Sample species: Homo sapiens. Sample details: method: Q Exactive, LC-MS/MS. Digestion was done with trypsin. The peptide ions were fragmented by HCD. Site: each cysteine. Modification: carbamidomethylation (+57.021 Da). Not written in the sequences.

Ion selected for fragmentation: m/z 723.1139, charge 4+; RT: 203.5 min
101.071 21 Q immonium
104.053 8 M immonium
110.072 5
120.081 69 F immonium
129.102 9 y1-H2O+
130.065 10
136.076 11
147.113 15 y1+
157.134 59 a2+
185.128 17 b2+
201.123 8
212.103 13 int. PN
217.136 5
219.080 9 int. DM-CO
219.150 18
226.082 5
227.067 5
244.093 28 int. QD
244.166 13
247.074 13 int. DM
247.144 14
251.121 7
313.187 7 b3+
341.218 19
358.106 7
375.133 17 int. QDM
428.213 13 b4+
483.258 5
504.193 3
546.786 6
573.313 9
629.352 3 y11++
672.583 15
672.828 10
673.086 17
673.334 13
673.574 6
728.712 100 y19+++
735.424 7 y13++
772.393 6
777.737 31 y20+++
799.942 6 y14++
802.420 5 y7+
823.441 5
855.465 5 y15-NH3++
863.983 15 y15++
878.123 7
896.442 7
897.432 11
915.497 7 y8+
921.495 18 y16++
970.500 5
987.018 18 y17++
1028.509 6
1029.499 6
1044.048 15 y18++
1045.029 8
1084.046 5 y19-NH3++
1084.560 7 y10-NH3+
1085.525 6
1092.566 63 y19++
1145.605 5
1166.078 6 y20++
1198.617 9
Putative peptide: AIQDMFPNMDQEVIRSVLEAQRGNK
Estimated confidence: very strong
Modifications: none
Elemental formula: C122H201N37O40S2
Theoretical neutral mass: 2888.4273 Da
Backbone bonds with an ion: 15 of 24
Protein match: Toll-interacting protein (TOLLIP, Q9H0E2)
Residues: 236-260
Species: Homo sapiens
Neutral mass: 2888.426 Da
Residues whose order the peaks leave open: A1-I2, V13-I14, R15-V17, E19-N24